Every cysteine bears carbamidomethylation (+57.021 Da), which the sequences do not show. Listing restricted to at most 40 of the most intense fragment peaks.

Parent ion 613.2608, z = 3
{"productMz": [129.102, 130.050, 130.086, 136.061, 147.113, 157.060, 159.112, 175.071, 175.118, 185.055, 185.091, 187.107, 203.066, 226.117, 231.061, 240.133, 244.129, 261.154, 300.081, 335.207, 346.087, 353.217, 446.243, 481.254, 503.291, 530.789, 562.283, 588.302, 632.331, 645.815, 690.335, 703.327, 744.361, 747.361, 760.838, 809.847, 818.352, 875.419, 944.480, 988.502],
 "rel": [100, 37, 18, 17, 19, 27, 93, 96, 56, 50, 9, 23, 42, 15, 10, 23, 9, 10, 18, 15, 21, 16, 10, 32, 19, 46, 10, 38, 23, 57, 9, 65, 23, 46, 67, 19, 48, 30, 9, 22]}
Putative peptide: DSDDDDDVTVTVDRDR
Conf.: 99%
Other possibilities: n/a
Modified residues: none | Calculated mass: 1836.7610 Da | Precursor mass error: -0.2 ppm | Measured neutral mass: 1836.761 Da | Stretches of unproven order: D1-S2, T9-D13, R14-D15
Identified fragments:
- 175.071: a(2)
- 175.118: y(1)
- 185.055: b(2)-H2O
- 203.066: b(2)
- 231.061: internal DD
- 300.081: b(3)-H2O
- 346.087: internal DDD
- 446.243: y(3)
- 481.254: y(8) 2+
- 530.789: y(9) 2+
- 588.302: y(10) 2+
- 645.815: y(11) 2+
- 703.327: y(12) 2+
- 744.361: y(6)-NH3
- 760.838: y(13) 2+
- 809.847: y(14)-NH3 2+
- 818.352: y(14) 2+
- 944.480: y(8)-NH3

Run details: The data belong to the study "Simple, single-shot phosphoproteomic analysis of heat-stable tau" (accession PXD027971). Organisms in this study: Macaca mulatta and Rattus norvegicus. Recorded for this sample: material: dorsolateral prefrontal cortex; time: 19.5 years of age; age group: aged, low tau phosphorylation; extract: heat-stable fraction, TiO2 phosphopeptide enrichment. The protease here was trypsin. For these measurements the instrument was Q Exactive.